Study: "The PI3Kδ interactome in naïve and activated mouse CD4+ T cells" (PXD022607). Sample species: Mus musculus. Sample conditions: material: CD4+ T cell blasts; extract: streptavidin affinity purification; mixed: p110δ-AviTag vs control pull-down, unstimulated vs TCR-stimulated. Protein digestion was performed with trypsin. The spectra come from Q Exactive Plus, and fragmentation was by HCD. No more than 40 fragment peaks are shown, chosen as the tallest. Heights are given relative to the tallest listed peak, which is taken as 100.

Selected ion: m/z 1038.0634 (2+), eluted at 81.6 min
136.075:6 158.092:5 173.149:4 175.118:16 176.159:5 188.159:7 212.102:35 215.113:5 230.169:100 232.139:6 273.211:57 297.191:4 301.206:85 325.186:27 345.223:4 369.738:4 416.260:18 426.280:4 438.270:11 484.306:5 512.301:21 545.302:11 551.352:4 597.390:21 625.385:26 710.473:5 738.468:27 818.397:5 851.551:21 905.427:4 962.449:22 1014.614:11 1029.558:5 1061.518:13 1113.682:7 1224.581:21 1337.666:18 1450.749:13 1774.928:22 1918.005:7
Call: (tmt)-APNILLYVGSGSEEALGR
ID confidence: 0.99
Modifications: a TMT 6/10/11-plex tag on the N-terminus
Elemental formula: C89[13C]4H152N23[15N]O29
Monoisotopic mass: 2074.1262 Da
Mass error: -6.7 ppm
Matched intensity: 95%
Bonds covered: 14 of 17
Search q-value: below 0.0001
Organism: Mus musculus
Observed mass: 2074.112 Da
Residues the ladder does not order: P2-N3, G11-E13
Fragment assignments:
230.169: cleaved tag
301.206: b1
273.211: a1
212.102: internal PN
325.186: internal PNI
738.468: b5
625.385: b4
1774.928: y17
962.449: y10
512.301: b3
597.390: a4
1224.581: y12
851.551: b6
1337.666: y13
416.260: y4
175.118: y1
1061.518: y11
1450.749: y14
545.302: y5
1014.614: b7
438.270: internal PNIL
1113.682: b8
232.139: y2
136.075: immonium Y
158.092: y1-NH3
484.306: a3
1029.558: p-NH3++
215.113: y2-NH3
710.473: a5
818.397: y8
551.352: internal PNILL
345.223: y3
905.427: y9